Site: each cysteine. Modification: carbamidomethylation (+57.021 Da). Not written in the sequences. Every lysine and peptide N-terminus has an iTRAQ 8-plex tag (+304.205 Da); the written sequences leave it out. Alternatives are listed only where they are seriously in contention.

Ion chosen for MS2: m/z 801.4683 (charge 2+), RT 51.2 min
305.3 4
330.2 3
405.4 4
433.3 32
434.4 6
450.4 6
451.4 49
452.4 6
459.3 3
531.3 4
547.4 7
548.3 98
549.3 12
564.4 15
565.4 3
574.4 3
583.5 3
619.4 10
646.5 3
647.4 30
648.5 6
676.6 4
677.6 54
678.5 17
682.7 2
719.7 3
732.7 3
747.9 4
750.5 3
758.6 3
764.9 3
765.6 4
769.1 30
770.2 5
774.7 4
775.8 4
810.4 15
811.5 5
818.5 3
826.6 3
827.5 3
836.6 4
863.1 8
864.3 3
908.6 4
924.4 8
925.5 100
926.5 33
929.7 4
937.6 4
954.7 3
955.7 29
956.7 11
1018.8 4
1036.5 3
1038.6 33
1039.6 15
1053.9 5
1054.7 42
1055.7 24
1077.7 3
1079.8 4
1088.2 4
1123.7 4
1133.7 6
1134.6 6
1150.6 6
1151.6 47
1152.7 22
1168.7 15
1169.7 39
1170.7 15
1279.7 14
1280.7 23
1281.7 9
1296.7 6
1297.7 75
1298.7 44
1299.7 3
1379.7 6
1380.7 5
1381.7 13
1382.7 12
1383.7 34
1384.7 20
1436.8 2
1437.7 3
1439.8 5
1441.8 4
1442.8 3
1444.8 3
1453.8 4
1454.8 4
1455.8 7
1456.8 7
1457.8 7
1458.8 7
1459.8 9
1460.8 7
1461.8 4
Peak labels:
451.4,y1 +K
564.4,y2 +L
677.6,y3 +L
955.7,y5 +YD
1054.7,y6 +V
1169.7,y7 +D
433.3,b1 +Q
548.3,b2 +D
647.4,b3 +V
810.4,b4 +Y
925.5,b5 +D
1038.6,b6 +L
1151.6,b7 +L
937.6,y5-18
531.3,b2-17
908.6,b5-17
1133.7,b7-18
1134.6,b7-17
405.4,a1
619.4,a3
1123.7,a7
452.4,y1+i
549.3,b2+i
565.4,y2+i
648.5,b3+i
678.5,y3+i
811.5,b4+i
926.5,b5+i
956.7,y5+i
1039.6,b6+i
1055.7,y6+i
1170.7,y7+i
Putative IDs:
* QDVYDLLK: 0.99
Theoretical neutral mass: 1600.9286 Da | Intensity explained: 58% | Bond coverage: 7 of 7 | From protein: 26S proteasome non-ATPase regulatory subunit 1 (Psmd1, O88761) | Location: 491-498 | Measured neutral mass: 1600.922 Da | Stretches of unproven order: none

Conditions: The sample comes from Rattus rattus. Recorded for this sample: material: INS-1E insulinoma cells; strain: INS-1E. The protease here was trypsin. Note that the data were acquired on LTQ Orbitrap Velos with CID fragmentation. MS2 resolution: low (0.5 m/z tolerance).